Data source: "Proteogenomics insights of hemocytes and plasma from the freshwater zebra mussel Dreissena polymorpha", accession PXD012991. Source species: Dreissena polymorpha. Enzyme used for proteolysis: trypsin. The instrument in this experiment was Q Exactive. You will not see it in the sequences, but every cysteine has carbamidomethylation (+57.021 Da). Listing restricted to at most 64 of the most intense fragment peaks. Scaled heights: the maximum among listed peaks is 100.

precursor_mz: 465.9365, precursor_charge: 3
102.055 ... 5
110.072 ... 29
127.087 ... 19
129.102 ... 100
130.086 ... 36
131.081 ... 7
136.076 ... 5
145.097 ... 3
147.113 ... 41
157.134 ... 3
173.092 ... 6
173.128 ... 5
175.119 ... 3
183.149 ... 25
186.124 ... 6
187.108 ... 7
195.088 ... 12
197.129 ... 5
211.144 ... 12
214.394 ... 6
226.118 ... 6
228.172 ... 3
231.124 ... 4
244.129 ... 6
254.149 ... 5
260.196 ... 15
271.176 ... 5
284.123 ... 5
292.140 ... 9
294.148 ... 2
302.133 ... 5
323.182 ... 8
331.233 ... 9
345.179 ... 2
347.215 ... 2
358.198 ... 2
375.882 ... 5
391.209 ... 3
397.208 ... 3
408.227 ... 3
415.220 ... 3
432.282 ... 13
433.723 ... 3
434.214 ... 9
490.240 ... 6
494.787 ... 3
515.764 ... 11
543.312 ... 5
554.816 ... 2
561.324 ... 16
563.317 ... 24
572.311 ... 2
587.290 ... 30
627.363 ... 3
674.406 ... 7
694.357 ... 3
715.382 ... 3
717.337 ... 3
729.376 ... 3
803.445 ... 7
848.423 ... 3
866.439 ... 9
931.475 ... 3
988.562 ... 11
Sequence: VK[+43.0058]HGKEIETAIK, toss-up, 60%; alternatively [+43.0058]-VKHGKEIETAIK, long shot, 30%
The doubt is over which residue is modified.
Species: Dreissena polymorpha
Neutral mass: 1394.788 Da
Peak identities, assuming the first:
m/z 102.055: Imm-E
m/z 110.072: Imm-H
m/z 127.087: b2-H2O++
m/z 129.102: y1-H2O
m/z 130.086: y1-NH3
m/z 145.097: int. TA-CO
m/z 147.113: y1
m/z 173.092: int. TA
m/z 186.124: int. GK
m/z 195.088: int. HG
m/z 254.149: b2-NH3
m/z 260.196: y2
m/z 271.176: b2
m/z 284.123: int. ETA-H2O
m/z 302.133: int. ETA
m/z 323.182: int. HGK
m/z 331.233: y3
m/z 375.882: y10+++
m/z 391.209: b3-NH3
m/z 415.220: int. IETA
m/z 432.282: y4
m/z 494.787: y9++
m/z 543.312: y5-H2O
m/z 561.324: y5
m/z 563.317: y10++
m/z 674.406: y6
m/z 803.445: y7
m/z 988.562: y9